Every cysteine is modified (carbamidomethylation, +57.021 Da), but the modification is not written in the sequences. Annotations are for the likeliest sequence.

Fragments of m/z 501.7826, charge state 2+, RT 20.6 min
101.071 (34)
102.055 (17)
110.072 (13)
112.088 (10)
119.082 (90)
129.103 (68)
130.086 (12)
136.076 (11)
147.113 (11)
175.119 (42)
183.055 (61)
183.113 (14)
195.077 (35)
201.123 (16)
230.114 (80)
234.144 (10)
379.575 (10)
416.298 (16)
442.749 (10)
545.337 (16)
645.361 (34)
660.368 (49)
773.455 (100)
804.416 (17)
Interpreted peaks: 147.11 -> y1 | 416.30 -> y3 | 545.34 -> y4 | 660.37 -> y5 | 773.46 -> y6 | 230.11 -> b2 | 129.10 -> y1-H2O | 130.09 -> y1-NH3 | 442.75 -> y7-NH3 2+ | 101.07 -> immonium Q | 102.06 -> immonium E | 112.09 -> immonium R-NH3
Suggested sequence: TQLDEIRK
Estimated confidence: confident
Other contenders: none close
Modified residues: none | Precursor mass error: +0.1 ppm | Backbone bonds with an ion: 5 of 7 | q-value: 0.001 | Measured neutral mass: 1001.551 Da

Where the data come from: The digest was prepared with trypsin. Spectra from Q Exactive HF, fragmentation method HCD.